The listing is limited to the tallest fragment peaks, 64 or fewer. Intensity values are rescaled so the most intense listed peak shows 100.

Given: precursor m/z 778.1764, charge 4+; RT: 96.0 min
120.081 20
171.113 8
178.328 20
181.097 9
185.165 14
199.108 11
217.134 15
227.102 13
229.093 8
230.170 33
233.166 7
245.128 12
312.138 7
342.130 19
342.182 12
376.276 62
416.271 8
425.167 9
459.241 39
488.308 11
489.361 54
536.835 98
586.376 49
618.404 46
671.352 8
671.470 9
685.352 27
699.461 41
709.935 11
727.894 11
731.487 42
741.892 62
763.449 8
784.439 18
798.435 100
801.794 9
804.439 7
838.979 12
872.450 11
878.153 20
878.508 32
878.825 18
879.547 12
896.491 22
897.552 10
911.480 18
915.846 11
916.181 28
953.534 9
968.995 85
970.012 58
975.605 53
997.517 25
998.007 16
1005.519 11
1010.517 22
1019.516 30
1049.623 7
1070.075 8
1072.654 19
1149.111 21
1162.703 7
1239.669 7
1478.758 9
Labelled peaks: 376.276 is y1+ +K[+229.1629], 489.361 is y2+ +L, 618.404 is y3+ +E, 731.487 is y4+ +L, 975.605 is y6+ +PF, 488.308 is y6++, 1072.654 is y7+ +P, 536.835 is y7++, 459.241 is b3+ +[+229.1629]-GGD, 685.352 is b11++, 741.892 is b12++ +L, 798.435 is b13++ +L, 911.480 is b15++ +PE, 968.995 is b16++ +D, 1019.516 is b17++ +T, 1010.517 is b17-H2O++, 171.113 is int(TP-CO), 181.097 is int(TP-H2O), 199.108 is int(TP), 217.134 is int(PF-CO), 227.102 is int(PE), 245.128 is int(PF), 342.130 is int(PED), 342.182 is int(PPF), 120.081 is F immonium, 230.170 is intact tag
Proposed peptide: [+229.1629]-GGDGPMC[+57.0215]RPVILLPEDTPPFLELK[+229.1629] (prob. 0.99)
Mods: a TMT 6/10/11-plex tag on the N-terminus, carbamidomethylation on C7 and a TMT 6/10/11-plex tag on K24 | Molecular formula: C135[13C]8H231N31[15N]2O39S2 | Calculated monoisotopic mass: 3108.6757 Da | Error: +0.2 ppm | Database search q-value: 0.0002 | From protein: DNA mismatch repair protein Msh6 (MSH6, P52701) | Protein positions: 1069-1092 | Taxon: Homo sapiens | Measured neutral mass: 3108.676 Da | Order taken from the database: G1-D3, G4-I11, P14-E15, P19-F20

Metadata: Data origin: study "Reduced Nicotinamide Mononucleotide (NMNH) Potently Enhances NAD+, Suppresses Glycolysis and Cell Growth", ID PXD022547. Species: Homo sapiens. Conditions of this sample: material: cultured cells. Digestion: trypsin. Instrument and fragmentation method: Orbitrap Fusion Lumos, HCD.